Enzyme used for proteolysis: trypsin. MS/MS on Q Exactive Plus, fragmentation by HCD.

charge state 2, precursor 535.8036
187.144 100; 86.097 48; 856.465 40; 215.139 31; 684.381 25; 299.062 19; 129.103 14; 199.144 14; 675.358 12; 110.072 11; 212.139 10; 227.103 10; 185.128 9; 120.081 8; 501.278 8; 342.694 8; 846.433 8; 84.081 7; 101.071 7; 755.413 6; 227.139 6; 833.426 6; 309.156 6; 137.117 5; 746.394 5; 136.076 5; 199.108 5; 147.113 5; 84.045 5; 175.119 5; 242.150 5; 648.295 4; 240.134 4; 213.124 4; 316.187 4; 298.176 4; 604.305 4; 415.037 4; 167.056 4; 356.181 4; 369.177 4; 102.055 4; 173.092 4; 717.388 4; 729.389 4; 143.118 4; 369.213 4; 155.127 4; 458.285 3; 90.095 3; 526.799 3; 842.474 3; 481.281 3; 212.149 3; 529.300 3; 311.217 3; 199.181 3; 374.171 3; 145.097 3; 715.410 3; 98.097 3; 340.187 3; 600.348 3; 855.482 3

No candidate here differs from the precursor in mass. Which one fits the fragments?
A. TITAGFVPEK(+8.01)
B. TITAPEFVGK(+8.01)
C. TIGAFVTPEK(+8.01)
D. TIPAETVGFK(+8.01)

Option B: TITAPEFVGK(+8.01). Ion types: b and y; matched: 7 for A, 10 for B, 3 for C and 4 for D.

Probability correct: 99%
Ions assigned: 84.05 imm. E-H2O, 86.10 imm. L/I, 102.06 imm. E, 120.08 imm. F, 137.12 y(1)-H2O, 145.10 internal TA-CO, 155.13 y(1), 173.09 internal TA, 187.14 a(2), 199.11 internal PE-CO, 212.15 y(2), 215.14 b(2), 227.10 internal PE, 298.18 b(3)-H2O, 311.22 y(3), 316.19 b(3), 342.69 y(6)^2, 369.21 b(4)-H2O, 374.17 internal PEF, 458.29 y(4), 526.80 p-H2O^2, 684.38 y(6), 755.41 y(7), 856.47 y(8)